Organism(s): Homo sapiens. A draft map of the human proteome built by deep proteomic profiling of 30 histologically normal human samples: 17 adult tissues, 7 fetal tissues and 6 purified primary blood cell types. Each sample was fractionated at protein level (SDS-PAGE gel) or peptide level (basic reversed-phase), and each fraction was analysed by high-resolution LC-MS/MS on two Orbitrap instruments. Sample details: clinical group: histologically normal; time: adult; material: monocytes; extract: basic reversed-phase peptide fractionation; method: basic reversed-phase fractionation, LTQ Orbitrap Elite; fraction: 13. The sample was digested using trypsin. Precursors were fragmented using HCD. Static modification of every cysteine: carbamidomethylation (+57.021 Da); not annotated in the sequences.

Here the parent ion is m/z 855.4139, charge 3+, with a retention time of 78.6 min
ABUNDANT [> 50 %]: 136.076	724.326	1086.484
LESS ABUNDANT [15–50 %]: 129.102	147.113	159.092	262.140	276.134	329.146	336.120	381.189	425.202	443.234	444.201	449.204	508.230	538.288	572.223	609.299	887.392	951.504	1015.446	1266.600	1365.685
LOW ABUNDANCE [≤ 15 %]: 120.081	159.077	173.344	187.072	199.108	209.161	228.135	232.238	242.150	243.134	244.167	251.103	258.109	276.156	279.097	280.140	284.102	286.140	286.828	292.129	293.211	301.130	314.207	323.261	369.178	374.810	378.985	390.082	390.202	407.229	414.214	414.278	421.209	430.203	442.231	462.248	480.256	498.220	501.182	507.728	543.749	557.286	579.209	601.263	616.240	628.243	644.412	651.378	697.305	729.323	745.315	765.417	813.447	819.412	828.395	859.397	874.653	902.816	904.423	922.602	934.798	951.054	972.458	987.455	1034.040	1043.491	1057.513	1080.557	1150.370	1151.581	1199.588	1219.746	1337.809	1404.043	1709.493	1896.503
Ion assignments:
mz,ion
147.11,y(1) +K
262.14,y(2) +D
425.20,y(3) +Y
538.29,y(4) +L
651.38,y(5) +I
765.42,y(6) +N
951.50,y(7) +W
1080.56,y(8) +E
1151.58,y(9) +A
1266.60,y(10) +D
1365.69,y(11) +V
280.14,b(2) +(carb)-VH
381.19,b(3) +T
480.26,b(4) +V
609.30,b(5) +E
724.33,b(6) +D
887.39,b(7) +Y
444.20,b(7)^2
1015.45,b(8) +Q
508.23,b(8)^2
1086.48,b(9) +A
543.75,b(9)^2
1199.59,b(10) +I
129.10,y(1)-18
462.25,b(4)-18
859.40,a(7)
987.46,a(8)
159.08,DA-28 internal
187.07,DA internal
228.14,NI internal
251.10,DY-28 internal
279.10,DY internal
286.14,VDA internal
292.13,YQ internal
301.13,WN internal
414.21,WNI internal
136.08,immonium Y
159.09,immonium W
Sequences that fit:
- (carb)-VHTVEDYQAIVDAEWNILYDK, almost certain
PTMs: carbamylation on the N-terminus | Precursor mass error: -1.3 ppm | Intensity explained: 58% | Backbone bonds with an ion: 19 of 20